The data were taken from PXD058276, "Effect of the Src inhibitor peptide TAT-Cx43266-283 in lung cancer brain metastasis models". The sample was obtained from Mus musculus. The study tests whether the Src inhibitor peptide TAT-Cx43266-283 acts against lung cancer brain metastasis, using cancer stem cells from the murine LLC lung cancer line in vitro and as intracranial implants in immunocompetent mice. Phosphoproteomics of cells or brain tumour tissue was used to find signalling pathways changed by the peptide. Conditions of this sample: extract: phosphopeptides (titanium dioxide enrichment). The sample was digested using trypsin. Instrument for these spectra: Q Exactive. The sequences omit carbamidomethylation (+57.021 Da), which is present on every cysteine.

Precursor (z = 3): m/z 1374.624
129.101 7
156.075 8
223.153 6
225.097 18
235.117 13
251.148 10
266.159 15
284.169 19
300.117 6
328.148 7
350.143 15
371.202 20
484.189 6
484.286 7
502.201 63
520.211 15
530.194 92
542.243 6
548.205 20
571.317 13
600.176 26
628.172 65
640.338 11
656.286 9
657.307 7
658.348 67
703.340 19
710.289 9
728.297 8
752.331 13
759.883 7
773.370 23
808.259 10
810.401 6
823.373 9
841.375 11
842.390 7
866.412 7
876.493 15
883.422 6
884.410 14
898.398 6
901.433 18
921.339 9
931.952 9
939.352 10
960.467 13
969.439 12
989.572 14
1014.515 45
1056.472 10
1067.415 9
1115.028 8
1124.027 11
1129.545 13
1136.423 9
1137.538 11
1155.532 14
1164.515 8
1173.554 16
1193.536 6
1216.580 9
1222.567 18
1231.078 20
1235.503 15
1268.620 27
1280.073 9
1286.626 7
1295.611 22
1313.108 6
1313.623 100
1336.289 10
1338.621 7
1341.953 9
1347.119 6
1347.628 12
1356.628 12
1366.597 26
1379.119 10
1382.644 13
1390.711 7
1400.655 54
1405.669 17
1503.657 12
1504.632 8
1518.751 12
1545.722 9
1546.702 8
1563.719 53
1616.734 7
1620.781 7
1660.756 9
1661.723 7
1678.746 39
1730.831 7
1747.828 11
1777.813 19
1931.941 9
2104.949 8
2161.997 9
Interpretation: [Gln->pyro-Glu]-QS[Phospho]PDHPTLGASVLHITENGPTEVDYSPSDIQDSSLSHK 99%
Mods: cyclisation to pyroglutamate on the N-terminus and phosphorylation on S2; Formula: C173H266N47O68P; Calculated monoisotopic mass: 4120.8539 Da; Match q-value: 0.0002; From protein: Microtubule-associated protein 1B (Map1b, P14873); Position in protein: 1661-1698; Observed mass: 4120.850 Da; Order not shown by the fragments: Q1-H5, P6-L8, G9-A10, S11-L13, T16-N18, P20-E22, H37-K38
Assigned peaks:
y2: 284.17
y3: 371.20
y4: 484.29
y5: 571.32
y6: 658.35
y7: 773.37
y8: 901.43
y9: 1014.52
y10: 1129.55
y11: 1216.58
y12: 1313.62
y12^2+: 657.31
y13: 1400.66
y14: 1563.72
y15: 1678.75
y16: 1777.81
y19: 2104.95
y20: 2162.00
y33^2+: 1747.83
b5: 628.17
b8: 939.35
b10: 1067.42
b13: 1366.60
b14: 1503.66
b14^2+: 752.33
b15: 1616.73
b23^2+: 1222.57
b24^2+: 1280.07
y1-18: 129.10
y2-18: 266.16
y6-18: 640.34
y8-18: 883.42
y8-17: 884.41
y12-18: 1295.61
y13-18: 1382.64
y14-18: 1545.72
y14-17: 1546.70
y15-18: 1660.76
y15-17: 1661.72
b5-98: 530.19
b7-98: 728.30
b7-18: 808.26
b8-98: 841.38
b8-18: 921.34
b9-98: 898.40
b10-98: 969.44
b11-98: 1056.47
b11-18: 1136.42
b12-98: 1155.53
b12-18: 1235.50
b13-98: 1268.62
b14-98: 1405.67
b14-98^2+: 703.34
b15-98: 1518.75
b15-98^2+: 759.88
b16-98^2+: 810.40
b18-98^2+: 931.95
b19-98^2+: 960.47
b22-98^2+: 1124.03
b22-17^2+: 1164.52
b23-98^2+: 1173.55
b24-98^2+: 1231.08
a5: 600.18
precursor-98^3+: 1341.95
LH-28 internal: 223.15
SH internal: 225.10
HP internal: 235.12
LH internal: 251.15
PSD internal: 300.12
PTE internal: 328.15
PDH internal: 350.14
PTEVD internal: 542.24
PSDIQD internal: 656.29